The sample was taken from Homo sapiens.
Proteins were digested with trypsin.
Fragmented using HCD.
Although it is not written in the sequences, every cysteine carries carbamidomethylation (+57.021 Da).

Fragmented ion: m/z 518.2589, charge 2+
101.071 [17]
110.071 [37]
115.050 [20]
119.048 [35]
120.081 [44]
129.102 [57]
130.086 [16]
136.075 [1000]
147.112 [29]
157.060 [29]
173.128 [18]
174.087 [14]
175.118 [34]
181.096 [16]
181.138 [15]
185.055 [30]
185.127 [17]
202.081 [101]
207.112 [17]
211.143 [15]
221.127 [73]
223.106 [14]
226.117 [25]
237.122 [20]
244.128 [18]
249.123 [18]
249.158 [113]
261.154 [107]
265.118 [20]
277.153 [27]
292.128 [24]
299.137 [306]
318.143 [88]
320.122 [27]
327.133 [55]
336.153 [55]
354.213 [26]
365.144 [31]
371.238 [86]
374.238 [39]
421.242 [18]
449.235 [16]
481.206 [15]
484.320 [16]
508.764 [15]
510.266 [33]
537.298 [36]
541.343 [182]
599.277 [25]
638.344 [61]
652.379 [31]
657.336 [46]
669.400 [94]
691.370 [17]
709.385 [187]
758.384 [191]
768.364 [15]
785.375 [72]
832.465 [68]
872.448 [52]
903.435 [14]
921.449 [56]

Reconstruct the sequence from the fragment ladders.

From precursor m/z 518.2589 and charge 2+, the neutral mass comes to 1034.503 Da.

For the y series, read from the C-terminus and start from water plus a proton (19.018):
y1 147.112: +128.094 = K
y2 261.154: +114.042 = N
y3 374.238: +113.084 = L/I
y4 537.298: +163.060 = Y
y5 638.344: +101.046 = T
y6 709.385: +71.041 = A
y7 872.448: +163.063 = Y
Intact peptide (MH+) less the final y ion: 163.06 = Y

Match = YYATYINK, mass (calc.) = 1034.507 Da. The ladders do not distinguish L from I.

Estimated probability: 99%
Fragment ions: 129.102 = y1-H2O, 130.086 = y1-NH3, 136.075 = imm Y, 147.112 = y1, 237.122 = internal TY-CO, 244.128 = y2-NH3, 249.158 = internal YI-CO, 261.154 = y2, 265.118 = internal TY, 277.153 = internal YI, 299.137 = a2, 318.143 = internal YAT-H2O, 327.133 = b2, 336.153 = internal YAT, 374.238 = y3, 449.235 = internal ATYI, 481.206 = b4-H2O, 537.298 = y4, 638.344 = y5, 691.370 = y6-H2O, 709.385 = y6, 872.448 = y7
Probable co-eluting peptide: SNYQGLPVR [z=2] - 175.118 = y1, 202.081 = b2, 365.144 = b3, 371.238 = y3, 484.320 = y4, 541.343 = y5, 669.400 = y6, 832.465 = y7